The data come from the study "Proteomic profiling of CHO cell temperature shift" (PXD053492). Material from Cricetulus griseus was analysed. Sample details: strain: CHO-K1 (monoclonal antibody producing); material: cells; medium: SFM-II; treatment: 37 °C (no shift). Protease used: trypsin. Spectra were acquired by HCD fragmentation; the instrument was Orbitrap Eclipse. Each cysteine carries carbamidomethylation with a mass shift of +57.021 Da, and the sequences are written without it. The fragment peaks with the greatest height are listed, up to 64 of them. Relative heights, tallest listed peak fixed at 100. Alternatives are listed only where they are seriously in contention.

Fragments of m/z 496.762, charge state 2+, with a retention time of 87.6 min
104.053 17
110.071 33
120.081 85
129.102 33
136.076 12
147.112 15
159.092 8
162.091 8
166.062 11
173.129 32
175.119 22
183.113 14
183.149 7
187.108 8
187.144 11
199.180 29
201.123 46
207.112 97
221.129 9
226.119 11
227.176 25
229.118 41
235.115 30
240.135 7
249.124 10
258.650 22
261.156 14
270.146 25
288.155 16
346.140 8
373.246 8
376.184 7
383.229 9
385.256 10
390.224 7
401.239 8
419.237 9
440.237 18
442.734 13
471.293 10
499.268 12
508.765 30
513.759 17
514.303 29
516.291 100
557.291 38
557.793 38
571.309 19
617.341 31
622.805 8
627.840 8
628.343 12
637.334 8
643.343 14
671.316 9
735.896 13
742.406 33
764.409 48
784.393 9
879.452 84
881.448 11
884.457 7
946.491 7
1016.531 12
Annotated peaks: 175.12 = y1 | 419.24 = y3 | 516.29 = y4 | 258.65 = y4²⁺ | 617.34 = y5 | 764.41 = y6 | 229.12 = b2 | 376.18 = b3 | 499.27 = y4-NH3 | 201.12 = a2 | 120.08 = imm. F
Best candidate: IDFTPPFR
Posterior probability: 99%
Alternative assignments: none found
Elemental formula: C48H69N11O12
Intensity explained: 30%
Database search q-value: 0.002
From protein: Lysine--tRNA ligase (KARS1, P37879)
Position in protein: 385-392
Neutral mass: 991.509 Da